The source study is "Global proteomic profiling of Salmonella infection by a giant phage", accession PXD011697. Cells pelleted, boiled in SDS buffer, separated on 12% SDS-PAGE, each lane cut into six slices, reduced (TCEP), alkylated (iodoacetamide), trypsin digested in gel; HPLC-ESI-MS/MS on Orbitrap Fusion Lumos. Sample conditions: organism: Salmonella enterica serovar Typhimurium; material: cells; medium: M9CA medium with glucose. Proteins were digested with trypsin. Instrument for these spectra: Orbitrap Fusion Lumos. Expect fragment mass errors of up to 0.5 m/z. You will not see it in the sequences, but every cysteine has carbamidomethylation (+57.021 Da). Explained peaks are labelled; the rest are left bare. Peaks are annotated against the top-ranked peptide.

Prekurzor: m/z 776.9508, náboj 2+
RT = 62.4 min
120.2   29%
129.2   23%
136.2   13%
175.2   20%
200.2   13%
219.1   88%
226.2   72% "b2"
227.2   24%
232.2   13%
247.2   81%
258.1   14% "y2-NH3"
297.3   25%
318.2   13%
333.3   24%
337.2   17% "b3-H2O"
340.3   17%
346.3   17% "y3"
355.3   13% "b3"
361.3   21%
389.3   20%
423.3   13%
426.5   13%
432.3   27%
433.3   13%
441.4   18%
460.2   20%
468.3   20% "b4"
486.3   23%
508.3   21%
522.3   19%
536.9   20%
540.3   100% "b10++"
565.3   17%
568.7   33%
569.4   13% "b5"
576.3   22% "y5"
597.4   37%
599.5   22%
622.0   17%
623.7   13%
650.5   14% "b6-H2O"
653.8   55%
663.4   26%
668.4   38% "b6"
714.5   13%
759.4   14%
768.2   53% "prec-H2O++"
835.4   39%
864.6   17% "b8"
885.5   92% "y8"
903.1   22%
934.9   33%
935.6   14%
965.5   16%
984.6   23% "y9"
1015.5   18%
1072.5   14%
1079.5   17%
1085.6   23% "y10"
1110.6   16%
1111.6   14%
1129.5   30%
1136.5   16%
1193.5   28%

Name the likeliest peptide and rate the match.
* KPEITVPVITEAQK 0.99

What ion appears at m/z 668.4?
The peak at m/z 668.4 belongs to b6, i.e. the first 6 residues (KPEITV), charge 1+.

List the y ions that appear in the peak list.
y3, y5, y8, y9 and y10.

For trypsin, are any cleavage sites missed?
The peptide contains none.